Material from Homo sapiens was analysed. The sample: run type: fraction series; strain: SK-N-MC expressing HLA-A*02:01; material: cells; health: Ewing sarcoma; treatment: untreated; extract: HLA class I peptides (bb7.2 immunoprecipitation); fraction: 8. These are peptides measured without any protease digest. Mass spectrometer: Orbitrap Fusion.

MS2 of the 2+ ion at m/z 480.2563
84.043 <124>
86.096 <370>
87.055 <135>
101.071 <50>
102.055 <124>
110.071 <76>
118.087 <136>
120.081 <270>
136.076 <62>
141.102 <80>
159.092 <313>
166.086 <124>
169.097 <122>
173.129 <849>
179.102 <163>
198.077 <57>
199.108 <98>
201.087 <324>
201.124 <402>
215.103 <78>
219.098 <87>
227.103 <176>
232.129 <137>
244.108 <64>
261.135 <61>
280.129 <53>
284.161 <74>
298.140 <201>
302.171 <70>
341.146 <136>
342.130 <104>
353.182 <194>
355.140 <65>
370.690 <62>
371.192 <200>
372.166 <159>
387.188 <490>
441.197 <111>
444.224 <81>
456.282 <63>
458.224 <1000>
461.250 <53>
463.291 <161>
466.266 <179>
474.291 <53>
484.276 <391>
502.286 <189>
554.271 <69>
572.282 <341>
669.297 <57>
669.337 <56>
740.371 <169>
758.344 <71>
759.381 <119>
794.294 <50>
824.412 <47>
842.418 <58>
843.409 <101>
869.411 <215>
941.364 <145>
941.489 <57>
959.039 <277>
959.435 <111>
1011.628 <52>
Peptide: SLTSIPENV (very high)
Elemental formula: C41H70N10O16 | Calculated mass: 958.4971 Da | Precursor mass error: +1.0 ppm | Share of listed intensity explained: 48% | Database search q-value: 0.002 | Protein match: Kinesin-like protein KIF11 (KIF11, P52732) | Position in protein: 588-596 | Taxon: Homo sapiens
Fragment annotation:
- 84.043: imm(E-18)
- 86.096: imm(L/I)
- 87.055: imm(N)
- 102.055: imm(E)
- 118.087: y1
- 173.129: a2
- 199.108: internal PE-28
- 201.124: b2
- 215.103: y2-17
- 227.103: internal PE
- 232.129: y2
- 284.161: b3-18
- 302.171: b3
- 341.146: internal PEN
- 371.192: b4-18
- 441.197: y4-17
- 458.224: y4
- 474.291: a5
- 484.276: b5-18
- 502.286: b5
- 759.381: y7
- 824.412: b8-18
- 842.418: b8
Probable co-eluting peptide: SLWGQPAEA, charge 2, m/z 479.74; its peaks: y2 219.098, y4 387.188, b4 444.224, b5 572.282, b6 669.337, b7 740.371, y7 758.344, b8 869.411